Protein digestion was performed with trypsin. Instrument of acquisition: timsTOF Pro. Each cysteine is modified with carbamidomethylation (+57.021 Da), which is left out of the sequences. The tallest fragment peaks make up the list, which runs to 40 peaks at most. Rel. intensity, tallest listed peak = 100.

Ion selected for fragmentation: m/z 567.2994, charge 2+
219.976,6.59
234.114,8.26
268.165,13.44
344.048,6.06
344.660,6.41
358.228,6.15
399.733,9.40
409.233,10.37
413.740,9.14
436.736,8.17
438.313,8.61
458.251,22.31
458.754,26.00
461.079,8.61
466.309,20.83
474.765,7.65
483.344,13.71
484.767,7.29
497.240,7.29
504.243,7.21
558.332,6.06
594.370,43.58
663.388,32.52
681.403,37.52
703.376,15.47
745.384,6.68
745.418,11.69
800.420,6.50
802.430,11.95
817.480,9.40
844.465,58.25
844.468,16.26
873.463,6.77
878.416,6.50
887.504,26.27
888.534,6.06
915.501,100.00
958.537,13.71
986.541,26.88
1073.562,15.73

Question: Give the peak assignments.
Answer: y8 = 878.42 | b4 = 466.31 | b5 = 594.37 | b6 = 681.40 | b7 = 844.47 | b8 = 915.50 | b8(2+) = 458.25 | b9 = 986.54 | b6-18 = 663.39 | b7-18(2+) = 413.74 | b9-18(2+) = 484.77 | a4 = 438.31 | a8 = 887.50 | a9 = 958.54 | b8(2+) 13C = 458.75

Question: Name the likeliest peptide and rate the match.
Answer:
* VRPLQSYAAE: 99%

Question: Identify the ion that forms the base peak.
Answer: The annotation at m/z 915.501 is b8, which stands for the first 8 residues (VRPLQSYA), charge 1+.

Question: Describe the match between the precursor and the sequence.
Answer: The mass error is -3.0 ppm, as the calculated m/z is 567.3011.

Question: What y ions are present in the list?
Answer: y8.

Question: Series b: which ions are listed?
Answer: b4, b5, b6, b7, b8 and b9.